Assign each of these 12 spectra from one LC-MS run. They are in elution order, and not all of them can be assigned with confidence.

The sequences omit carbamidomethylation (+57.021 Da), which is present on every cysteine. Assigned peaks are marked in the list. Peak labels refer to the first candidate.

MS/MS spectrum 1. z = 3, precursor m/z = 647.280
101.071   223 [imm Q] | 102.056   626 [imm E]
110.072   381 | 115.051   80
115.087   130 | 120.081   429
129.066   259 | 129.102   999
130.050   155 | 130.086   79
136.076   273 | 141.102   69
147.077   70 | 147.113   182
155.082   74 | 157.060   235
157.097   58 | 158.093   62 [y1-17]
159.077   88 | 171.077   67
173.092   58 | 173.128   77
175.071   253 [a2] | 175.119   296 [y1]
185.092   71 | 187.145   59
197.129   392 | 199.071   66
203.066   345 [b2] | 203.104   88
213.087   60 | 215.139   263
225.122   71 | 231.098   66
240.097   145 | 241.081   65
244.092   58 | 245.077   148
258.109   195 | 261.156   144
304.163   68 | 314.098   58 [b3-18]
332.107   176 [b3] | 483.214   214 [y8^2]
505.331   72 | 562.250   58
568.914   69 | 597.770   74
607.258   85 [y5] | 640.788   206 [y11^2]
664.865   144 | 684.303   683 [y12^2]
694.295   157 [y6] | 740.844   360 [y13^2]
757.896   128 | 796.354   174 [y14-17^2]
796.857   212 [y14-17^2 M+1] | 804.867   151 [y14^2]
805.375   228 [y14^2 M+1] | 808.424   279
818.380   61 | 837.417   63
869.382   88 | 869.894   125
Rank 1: SDEQLSSLDRDSGQCSR (prob. 90%)
PTMs: only the fixed ones | Backbone bonds with an ion: 9 of 16 | Protein: Rap guanine nucleotide exchange factor 1 (RAPGEF1, Q13905) | Taxon: Homo sapiens | Order not shown by the fragments: S1-D2, S7-D9, R10-D11, G13-S16

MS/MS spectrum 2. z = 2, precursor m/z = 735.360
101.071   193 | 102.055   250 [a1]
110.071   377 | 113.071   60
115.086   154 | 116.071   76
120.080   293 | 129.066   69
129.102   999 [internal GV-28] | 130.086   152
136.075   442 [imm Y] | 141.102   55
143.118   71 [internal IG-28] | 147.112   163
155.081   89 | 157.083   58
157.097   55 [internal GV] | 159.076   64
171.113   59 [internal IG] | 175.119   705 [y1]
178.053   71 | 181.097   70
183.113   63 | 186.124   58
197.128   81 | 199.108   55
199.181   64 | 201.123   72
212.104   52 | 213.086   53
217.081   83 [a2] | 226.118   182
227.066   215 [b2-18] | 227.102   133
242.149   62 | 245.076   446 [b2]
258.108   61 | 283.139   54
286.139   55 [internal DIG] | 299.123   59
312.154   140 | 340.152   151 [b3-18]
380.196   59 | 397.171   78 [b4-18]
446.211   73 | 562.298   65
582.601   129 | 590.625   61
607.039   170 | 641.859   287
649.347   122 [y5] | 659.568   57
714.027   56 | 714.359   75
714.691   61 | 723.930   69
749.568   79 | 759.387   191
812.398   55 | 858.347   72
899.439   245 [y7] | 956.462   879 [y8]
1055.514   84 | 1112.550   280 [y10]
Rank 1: EDIGVGSYSVCKR (prob. 99%)
PTMs: only the fixed ones | Backbone bonds with an ion: 6 of 12 | Order not shown by the fragments: E1-D2, G4-V5, S7-Y8, S9-K12

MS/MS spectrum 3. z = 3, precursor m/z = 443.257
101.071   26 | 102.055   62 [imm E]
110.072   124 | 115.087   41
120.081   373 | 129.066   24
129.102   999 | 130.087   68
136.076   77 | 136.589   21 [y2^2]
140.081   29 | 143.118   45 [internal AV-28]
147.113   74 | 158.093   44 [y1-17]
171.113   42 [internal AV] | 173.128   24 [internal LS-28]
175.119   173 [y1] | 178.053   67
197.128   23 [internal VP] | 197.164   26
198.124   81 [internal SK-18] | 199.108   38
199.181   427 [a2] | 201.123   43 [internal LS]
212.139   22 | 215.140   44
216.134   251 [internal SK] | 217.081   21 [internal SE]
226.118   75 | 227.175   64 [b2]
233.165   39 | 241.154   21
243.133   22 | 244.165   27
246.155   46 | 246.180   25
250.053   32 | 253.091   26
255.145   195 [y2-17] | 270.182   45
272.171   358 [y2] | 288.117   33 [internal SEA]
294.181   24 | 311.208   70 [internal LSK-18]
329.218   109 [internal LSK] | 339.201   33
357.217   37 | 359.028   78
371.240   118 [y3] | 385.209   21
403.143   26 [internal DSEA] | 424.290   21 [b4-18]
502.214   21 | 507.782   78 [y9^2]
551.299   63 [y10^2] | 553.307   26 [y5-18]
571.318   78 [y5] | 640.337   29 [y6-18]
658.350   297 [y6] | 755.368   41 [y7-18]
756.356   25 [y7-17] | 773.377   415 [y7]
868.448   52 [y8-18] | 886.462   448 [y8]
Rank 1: LLSKLDSEAVPR (prob. 99%)
PTMs: none | Backbone bonds with an ion: 9 of 11 | Protein: GEM-interacting protein (GMIP, Q9P107) | Taxon: Homo sapiens | Order not shown by the fragments: E8-A9

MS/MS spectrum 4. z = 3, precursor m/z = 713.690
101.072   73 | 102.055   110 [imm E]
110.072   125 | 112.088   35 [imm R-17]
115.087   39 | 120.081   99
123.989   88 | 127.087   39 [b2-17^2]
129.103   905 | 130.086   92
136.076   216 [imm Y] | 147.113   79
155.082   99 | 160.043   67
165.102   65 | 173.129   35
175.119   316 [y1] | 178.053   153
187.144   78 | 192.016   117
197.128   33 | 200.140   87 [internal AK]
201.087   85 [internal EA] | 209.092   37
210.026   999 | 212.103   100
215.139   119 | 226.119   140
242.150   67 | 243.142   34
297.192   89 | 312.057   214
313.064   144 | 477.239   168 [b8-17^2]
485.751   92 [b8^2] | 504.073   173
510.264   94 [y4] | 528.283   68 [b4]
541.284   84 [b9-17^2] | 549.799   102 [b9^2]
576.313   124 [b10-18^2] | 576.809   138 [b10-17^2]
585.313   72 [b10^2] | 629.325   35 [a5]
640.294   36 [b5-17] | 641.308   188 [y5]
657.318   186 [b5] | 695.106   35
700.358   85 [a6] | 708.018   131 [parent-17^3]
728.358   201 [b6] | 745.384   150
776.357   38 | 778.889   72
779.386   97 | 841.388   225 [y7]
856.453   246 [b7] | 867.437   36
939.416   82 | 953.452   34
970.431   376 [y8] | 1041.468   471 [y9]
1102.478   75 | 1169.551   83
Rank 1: RLEEEAKNKAEEAMATYR (prob. 99%)
PTMs: none | Backbone bonds with an ion: 11 of 17 | Protein: Rho GTPase-activating protein 45 (ARHGAP45, Q92619) | Taxon: Homo sapiens | Order not shown by the fragments: R1-E4, E12-A13, A15-Y17

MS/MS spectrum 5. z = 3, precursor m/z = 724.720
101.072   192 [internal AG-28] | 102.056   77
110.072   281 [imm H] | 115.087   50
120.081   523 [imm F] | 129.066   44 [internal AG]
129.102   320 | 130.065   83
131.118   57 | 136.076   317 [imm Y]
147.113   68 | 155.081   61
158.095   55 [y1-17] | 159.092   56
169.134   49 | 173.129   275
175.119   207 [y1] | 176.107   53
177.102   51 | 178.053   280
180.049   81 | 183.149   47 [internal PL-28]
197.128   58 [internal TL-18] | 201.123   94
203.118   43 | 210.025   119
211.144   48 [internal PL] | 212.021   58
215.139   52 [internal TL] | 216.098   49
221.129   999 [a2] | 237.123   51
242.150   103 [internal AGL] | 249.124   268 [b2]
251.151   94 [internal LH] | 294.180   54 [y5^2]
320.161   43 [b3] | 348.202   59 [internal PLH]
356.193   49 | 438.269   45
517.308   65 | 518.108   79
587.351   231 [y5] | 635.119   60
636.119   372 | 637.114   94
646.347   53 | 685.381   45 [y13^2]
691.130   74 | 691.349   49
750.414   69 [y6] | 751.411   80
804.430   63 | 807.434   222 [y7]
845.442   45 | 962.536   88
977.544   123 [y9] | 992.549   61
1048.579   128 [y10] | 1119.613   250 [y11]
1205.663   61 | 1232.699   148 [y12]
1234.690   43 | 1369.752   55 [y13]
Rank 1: TFAGN(deam)TPLHLAAGLGYPTLTR (prob. 95%)
PTMs: deamidation on N5 | Backbone bonds with an ion: 11 of 20 | Protein: Nuclear factor NF-kappa-B p100 subunit (NFKB2, Q00653) | Taxon: Homo sapiens | Order not shown by the fragments: T1-F2, G4-L8, G13-L14, P17-T20

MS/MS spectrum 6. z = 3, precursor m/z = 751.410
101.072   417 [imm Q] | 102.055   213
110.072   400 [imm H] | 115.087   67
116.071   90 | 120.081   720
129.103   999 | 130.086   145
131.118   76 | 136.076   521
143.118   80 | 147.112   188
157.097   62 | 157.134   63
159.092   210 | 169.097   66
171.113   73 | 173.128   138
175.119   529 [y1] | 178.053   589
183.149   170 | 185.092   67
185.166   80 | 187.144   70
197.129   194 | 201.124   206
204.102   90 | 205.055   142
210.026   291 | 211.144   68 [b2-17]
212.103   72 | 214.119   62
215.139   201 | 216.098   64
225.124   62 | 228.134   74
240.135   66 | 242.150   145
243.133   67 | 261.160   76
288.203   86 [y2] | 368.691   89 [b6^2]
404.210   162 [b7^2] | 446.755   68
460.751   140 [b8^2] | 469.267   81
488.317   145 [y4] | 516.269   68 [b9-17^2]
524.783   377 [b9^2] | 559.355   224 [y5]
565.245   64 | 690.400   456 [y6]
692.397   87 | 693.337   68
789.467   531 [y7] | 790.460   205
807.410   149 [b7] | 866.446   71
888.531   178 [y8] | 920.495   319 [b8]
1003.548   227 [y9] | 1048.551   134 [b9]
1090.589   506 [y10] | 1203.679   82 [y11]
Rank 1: KVQHQDALQISDVVMASLLR with an M+1 precursor (prob. 90%)
PTMs: none | Backbone bonds with an ion: 13 of 19 | Protein: Importin subunit beta-1 (KPNB1, Q14974) | Taxon: Homo sapiens | Order not shown by the fragments: K1-D6, S17-L18

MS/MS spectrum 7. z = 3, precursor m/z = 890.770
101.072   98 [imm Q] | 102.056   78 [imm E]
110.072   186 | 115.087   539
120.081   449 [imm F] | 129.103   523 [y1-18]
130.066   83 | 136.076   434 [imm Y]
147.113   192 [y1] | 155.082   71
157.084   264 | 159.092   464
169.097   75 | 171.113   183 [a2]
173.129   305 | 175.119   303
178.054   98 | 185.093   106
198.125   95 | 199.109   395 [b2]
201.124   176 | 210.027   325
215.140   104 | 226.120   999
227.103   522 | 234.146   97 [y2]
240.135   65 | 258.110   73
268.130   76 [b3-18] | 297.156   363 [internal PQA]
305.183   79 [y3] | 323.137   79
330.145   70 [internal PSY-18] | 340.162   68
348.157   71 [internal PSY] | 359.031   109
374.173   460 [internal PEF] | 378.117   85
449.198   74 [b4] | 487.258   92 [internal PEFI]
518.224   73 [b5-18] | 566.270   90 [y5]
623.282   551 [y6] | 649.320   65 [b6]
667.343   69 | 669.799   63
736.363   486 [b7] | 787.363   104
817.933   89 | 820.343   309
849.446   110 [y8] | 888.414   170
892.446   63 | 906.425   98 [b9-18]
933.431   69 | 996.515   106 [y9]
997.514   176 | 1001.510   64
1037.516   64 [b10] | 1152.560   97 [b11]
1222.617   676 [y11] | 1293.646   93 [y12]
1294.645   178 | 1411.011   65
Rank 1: TPSYSISSTLN(deam)PQAPEFILGCTASK (prob. 70%) / TPSYSISSTLNPQ(deam)APEFILGCTASK (prob. 25%)
Protein: Ubiquitin carboxyl-terminal hydrolase 10 (USP10, Q14694) | Taxon: Homo sapiens

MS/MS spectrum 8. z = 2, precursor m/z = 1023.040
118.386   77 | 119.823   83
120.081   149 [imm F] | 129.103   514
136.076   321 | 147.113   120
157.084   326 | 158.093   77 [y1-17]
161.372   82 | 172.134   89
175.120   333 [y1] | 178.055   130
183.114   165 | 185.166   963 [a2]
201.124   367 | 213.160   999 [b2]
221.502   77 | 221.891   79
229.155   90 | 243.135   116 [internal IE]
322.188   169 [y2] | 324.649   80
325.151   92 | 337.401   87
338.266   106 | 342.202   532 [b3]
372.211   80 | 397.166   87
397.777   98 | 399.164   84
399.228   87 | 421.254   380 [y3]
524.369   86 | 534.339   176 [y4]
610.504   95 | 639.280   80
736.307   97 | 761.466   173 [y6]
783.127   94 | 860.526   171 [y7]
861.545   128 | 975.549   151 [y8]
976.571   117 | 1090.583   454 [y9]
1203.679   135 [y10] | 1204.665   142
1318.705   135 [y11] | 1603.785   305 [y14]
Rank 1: VIEVGNNDIDDVNIIVFR with an M+1 precursor (prob. 90%)
PTMs: none | Backbone bonds with an ion: 13 of 17 | Order not shown by the fragments: V1-I2, G5-N7, N13-I14

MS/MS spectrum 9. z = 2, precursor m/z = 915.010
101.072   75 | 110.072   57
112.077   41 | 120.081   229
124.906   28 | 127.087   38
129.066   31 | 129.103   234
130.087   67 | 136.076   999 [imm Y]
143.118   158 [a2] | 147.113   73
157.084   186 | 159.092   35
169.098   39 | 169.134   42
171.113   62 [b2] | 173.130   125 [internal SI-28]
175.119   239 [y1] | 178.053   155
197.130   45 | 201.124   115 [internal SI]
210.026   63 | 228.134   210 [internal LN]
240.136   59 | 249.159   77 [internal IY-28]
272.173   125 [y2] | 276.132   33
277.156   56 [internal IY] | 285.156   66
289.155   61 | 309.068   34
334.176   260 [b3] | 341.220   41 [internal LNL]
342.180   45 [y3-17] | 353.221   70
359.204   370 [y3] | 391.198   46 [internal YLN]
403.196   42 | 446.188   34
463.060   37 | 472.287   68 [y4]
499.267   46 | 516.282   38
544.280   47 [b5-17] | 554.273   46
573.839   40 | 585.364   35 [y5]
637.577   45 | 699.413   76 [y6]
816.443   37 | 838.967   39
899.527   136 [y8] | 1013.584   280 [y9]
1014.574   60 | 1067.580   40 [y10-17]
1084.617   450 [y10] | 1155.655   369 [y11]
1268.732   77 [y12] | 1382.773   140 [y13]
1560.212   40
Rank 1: GIYLNLAANSINIISPR (prob. 90%)
PTMs: none | Backbone bonds with an ion: 14 of 16 | Protein: CD180 antigen (CD180, Q99467) | Taxon: Homo sapiens | Order not shown by the fragments: G1-I2, S10-I11

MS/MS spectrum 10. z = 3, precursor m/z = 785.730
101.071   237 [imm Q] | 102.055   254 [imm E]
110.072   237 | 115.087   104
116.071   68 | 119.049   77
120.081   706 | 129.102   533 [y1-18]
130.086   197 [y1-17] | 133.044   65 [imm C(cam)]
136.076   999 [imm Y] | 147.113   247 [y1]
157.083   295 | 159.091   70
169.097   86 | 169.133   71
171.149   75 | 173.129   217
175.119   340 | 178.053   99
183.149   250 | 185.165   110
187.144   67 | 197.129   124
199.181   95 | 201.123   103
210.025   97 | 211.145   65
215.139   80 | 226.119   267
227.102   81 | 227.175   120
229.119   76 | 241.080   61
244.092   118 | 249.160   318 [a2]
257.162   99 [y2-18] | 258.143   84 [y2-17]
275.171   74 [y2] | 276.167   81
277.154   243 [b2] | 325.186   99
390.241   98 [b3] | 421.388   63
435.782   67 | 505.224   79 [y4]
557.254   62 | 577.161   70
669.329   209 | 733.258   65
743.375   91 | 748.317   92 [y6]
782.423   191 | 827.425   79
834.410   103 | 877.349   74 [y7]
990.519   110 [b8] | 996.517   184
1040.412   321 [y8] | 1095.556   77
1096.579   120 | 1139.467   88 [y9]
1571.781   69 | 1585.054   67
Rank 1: YLLLCQAQLLVYENEDDQK (prob. 90%)
PTMs: only the fixed ones | Backbone bonds with an ion: 10 of 18 | Protein: Pleckstrin homology domain-containing family O member 2 (PLEKHO2, Q8TD55) | Taxon: Homo sapiens | Order not shown by the fragments: Y1-L2, L4-Q8, N14-E15

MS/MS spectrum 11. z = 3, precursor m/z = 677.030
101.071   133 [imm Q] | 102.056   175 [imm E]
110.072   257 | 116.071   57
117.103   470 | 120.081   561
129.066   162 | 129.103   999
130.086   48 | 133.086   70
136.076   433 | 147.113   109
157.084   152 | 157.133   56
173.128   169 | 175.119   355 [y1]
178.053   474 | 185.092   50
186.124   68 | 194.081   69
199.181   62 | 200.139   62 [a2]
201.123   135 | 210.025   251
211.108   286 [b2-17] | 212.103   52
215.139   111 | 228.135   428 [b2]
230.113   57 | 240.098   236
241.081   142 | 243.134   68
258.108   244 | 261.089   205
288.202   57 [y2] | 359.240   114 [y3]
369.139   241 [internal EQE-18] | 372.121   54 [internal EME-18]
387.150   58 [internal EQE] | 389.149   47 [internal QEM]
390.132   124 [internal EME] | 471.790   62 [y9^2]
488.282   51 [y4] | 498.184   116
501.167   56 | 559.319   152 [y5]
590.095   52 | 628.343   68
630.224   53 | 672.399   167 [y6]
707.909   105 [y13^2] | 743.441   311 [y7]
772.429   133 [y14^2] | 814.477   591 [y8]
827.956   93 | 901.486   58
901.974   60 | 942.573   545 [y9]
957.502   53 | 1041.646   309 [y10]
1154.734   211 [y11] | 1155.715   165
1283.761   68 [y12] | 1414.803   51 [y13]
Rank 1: VQEQEMELVKAALAEALR with an M+1 precursor (prob. 80%) / VQEQ(deam)EMELVKAALAEALR (prob. 10%)
Protein: Echinoderm microtubule-associated protein-like 3 (EML3, Q32P44) | Taxon: Homo sapiens

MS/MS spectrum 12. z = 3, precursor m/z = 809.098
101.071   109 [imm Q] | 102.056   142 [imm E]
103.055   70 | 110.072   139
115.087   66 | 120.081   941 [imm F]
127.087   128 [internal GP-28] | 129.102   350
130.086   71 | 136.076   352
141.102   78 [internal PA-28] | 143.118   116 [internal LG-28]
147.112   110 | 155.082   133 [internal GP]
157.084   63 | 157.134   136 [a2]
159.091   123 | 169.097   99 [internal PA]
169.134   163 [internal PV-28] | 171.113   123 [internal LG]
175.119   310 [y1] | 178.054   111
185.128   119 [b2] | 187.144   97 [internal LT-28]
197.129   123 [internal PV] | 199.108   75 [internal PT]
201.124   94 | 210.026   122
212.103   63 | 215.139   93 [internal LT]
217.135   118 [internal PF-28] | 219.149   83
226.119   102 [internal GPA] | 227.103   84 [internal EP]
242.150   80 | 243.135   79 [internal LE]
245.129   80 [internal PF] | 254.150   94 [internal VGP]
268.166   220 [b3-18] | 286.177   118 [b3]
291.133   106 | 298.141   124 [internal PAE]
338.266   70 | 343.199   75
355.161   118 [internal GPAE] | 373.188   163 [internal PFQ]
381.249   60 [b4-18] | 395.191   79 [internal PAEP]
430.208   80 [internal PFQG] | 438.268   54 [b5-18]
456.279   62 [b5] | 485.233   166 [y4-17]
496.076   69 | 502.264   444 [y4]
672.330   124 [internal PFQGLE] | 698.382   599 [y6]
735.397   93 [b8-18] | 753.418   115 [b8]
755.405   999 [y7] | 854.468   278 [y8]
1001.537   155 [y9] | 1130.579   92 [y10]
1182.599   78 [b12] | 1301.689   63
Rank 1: ALTLGPAEPFQGLEFVGPVPTER (prob. 99%)
PTMs: none | Backbone bonds with an ion: 12 of 22 | Protein: Ras-related protein Rab-44 (RAB44, Q7Z6P3) | Taxon: Homo sapiens | Order not shown by the fragments: A1-L2, L4-G5, P6-E8, P9-G12, P18-V19, P20-E22

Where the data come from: The sample is from Homo sapiens. Recorded for this sample: material: peripheral blood mononuclear cells; treatment: inflammatory stimulation plus dexamethasone; extract: cytoplasmic proteins. The protease here was trypsin. Precursors were fragmented using HCD.